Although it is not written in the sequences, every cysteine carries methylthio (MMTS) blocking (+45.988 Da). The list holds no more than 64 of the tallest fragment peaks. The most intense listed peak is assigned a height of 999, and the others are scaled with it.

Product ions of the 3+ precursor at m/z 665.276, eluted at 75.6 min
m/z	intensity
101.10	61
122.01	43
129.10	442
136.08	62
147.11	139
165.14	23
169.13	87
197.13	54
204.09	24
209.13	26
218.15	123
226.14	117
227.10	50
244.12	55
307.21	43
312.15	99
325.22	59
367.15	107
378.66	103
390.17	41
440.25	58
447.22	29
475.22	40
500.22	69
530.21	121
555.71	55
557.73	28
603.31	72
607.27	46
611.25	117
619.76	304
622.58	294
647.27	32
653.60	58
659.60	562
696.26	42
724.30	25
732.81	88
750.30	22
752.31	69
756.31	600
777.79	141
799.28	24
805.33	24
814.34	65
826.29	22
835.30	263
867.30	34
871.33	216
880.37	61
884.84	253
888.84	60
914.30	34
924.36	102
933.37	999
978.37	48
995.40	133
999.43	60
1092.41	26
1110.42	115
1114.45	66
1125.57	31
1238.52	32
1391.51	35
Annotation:
147.11 → y1
218.15 → y2
367.15 → y3
530.21 → y4
756.31 → y6
378.66 → y6²⁺
871.33 → y7
999.43 → y8
500.22 → y8²⁺
1114.45 → y9
557.73 → y9²⁺
1391.51 → y11
696.26 → y11²⁺
777.79 → y12²⁺
835.30 → y13²⁺
884.84 → y14²⁺
933.37 → y15²⁺
622.58 → y15³⁺
325.22 → b3
440.25 → b4
603.31 → b5
752.31 → b6
880.37 → b7
995.40 → b8
1238.52 → b10
619.76 → b10²⁺
732.81 → b12²⁺
814.34 → b13²⁺
888.84 → b14²⁺
924.36 → b15²⁺
129.10 → y1-H2O
826.29 → y13-H2O²⁺
209.13 → b2-NH3
307.21 → b3-H2O
978.37 → b8-NH3
611.25 → b10-NH3²⁺
724.30 → b12-NH3²⁺
805.33 → b13-H2O²⁺
659.60 → p-NH3³⁺
169.13 → int. PV-CO
197.13 → int. PV
312.15 → int. PVD
390.17 → int. PEY
475.22 → int. PVDY
136.08 → imm. Y
Best match: KPVDYCQDKDPEYCAK (confidence 99%)
Modifications: only the fixed ones | Molecular formula: C84H128N20O28S4 | Theoretical neutral mass: 1992.8090 Da | Explained intensity: 88% | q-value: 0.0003 | Neutral mass: 1992.806 Da

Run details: Source species: Heligmosomoides polygyrus bakeri. Experimental condition: material: excretory-secretory products; time: L4 stage (6 days post infection). Digestion of the proteins employed trypsin. The mass spectrometer was LTQ Orbitrap Elite.